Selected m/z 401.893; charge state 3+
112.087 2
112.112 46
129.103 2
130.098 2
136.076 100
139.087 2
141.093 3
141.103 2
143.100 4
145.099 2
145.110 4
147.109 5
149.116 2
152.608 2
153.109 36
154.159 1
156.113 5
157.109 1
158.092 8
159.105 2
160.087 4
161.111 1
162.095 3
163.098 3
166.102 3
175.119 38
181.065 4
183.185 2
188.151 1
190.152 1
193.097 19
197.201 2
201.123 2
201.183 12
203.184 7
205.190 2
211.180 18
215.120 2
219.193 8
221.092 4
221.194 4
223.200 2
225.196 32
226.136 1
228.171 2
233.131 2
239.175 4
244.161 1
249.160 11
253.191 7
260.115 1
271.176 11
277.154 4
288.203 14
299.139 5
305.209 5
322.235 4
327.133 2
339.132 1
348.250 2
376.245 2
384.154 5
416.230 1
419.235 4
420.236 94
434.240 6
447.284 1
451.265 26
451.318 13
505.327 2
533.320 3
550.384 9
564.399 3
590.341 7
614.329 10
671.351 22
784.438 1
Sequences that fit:
1) [+304.2054]-DIGYYLR [0.95]
Formula: C49[13C]7H86N13[15N]O15; Share of listed intensity explained: 57%; Backbone bonds with an ion: 6 of 6; Measured neutral mass: 1202.657 Da; Residues whose order the peaks leave open: none
Peak labels: 136.076 = Y immonium | 420.236 = b1 | 175.119 = y1 | 451.265 = y3 | 671.351 = y5 | 193.097 = internal GY-CO | 288.203 = y2 | 271.176 = y2-NH3 | 249.160 = internal YL-CO | 614.329 = y4 | 158.092 = y1-NH3 | 590.341 = b3 | 434.240 = y3-NH3 | 299.139 = internal YY-CO | 384.154 = internal GYY | 221.092 = internal GY | 277.154 = internal YL | 533.320 = b2 | 112.087 = R-NH3 immonium | 327.133 = internal YY | 505.327 = a2 | 157.109 = y1-H2O | 226.136 = y3++ | 784.438 = y6

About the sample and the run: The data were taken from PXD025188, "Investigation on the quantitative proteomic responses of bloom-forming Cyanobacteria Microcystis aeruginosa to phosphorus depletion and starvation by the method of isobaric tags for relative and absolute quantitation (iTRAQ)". The sample derives from Microcystis aeruginosa. The study asks how phosphorus limitation changes the proteome of the bloom-forming cyanobacterium Microcystis aeruginosa FACHB-905 and its microcystin production. Cultures were grown for 7 days at 5.4, 0.054 or 0 mg/L phosphorus, and biological replicates were combined in one 8-plex iTRAQ experiment. The runs are the 15 SCX fractions of that single labelled mixture. Cells ground in liquid nitrogen, TCA/acetone precipitation, SDT lysis, FASP trypsin digestion, 8-plex iTRAQ labelling, pooled, SCX fractionation into 15 fractions, C18 nanoLC-MS/MS (60 min) on Q Exactive, positive mode, top-10 HCD. Sample conditions: strain: FACHB-905; material: cells; medium: BG-11 with varied phosphorus; time: 7 days; mixed conditions: phosphorus 5.4 mg/L (2 replicates), 0.054 mg/L (3 replicates), 0 mg/L (3 replicates); fraction: SCX fraction 5. Proteins were cut into peptides with trypsin. Note that the data were acquired on Q Exactive HF with HCD fragmentation.